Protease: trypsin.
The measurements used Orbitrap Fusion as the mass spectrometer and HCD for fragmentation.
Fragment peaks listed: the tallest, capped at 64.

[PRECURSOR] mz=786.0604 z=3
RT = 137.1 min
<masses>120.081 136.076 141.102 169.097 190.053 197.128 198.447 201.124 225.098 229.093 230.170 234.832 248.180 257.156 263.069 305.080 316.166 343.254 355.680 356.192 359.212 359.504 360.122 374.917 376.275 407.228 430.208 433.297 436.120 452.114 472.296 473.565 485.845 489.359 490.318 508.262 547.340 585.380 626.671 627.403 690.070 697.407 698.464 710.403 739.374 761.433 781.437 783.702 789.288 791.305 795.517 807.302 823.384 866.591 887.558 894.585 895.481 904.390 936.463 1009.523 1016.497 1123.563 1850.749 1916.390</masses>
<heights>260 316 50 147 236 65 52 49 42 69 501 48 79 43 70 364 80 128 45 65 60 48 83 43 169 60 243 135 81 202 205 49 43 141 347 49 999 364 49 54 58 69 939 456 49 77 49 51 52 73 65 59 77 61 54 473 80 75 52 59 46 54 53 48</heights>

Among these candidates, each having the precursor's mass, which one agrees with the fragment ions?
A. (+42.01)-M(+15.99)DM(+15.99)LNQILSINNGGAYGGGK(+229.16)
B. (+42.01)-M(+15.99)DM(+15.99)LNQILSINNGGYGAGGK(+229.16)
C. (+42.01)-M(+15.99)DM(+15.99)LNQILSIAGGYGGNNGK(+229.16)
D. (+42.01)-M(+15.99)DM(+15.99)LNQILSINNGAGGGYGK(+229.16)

A
How many b and y ions does each candidate match? 13 for A, 11 for B, 8 for C and 10 for D.

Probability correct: 90%
Peak assignments: y1 at 376.275; y2 at 433.297; y3 at 490.318; y4 at 547.340; y5 at 710.403; y6 at 781.437; y8 at 895.481; y9 at 1009.523; y10 at 1123.563; b1 at 190.053; b2 at 305.080; b3 at 452.114; b6 at 807.302; b6-H2O at 789.288; NGG internal at 229.093; LNQ internal at 356.192; Y immonium at 136.076; tag ion at 230.170